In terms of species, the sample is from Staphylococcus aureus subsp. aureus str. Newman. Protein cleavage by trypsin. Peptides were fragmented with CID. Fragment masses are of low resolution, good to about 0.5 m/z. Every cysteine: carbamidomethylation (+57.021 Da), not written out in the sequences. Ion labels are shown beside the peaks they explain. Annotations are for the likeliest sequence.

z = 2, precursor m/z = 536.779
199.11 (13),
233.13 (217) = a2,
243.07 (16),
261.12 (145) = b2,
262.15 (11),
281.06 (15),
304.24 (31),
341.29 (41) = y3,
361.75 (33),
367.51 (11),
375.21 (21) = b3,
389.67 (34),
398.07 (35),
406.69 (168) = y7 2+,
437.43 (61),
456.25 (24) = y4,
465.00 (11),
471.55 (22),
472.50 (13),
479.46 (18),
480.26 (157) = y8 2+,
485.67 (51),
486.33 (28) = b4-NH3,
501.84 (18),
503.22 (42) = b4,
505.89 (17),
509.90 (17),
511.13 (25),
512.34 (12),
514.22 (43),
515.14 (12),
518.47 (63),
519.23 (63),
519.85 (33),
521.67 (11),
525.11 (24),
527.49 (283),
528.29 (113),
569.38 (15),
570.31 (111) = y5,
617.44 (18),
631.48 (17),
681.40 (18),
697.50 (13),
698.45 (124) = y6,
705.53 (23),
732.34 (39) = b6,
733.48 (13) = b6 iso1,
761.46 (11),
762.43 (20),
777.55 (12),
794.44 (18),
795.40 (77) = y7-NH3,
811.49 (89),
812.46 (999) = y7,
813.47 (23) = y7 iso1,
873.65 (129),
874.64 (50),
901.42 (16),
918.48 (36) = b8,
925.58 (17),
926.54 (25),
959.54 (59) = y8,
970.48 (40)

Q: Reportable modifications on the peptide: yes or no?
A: Yes, it has a heavy SILAC label on K9.

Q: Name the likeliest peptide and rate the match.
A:
1. LFNQNDSVK[Label:13C(6)15N(2)]	99%

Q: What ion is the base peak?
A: m/z 812.46 is y7: the last 7 residues (NQNDSVK), charge 1+.

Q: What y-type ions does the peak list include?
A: y3, y4, y5, y6, y7 and y8.

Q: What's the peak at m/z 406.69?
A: That's y7 2+ at m/z 406.69, in other words the last 7 residues (NQNDSVK), charge 2+.

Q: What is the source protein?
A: 5-methyltetrahydropteroyltriglutamate--homocysteine methyltransferase (metE, A6QE38), residues 357 to 365.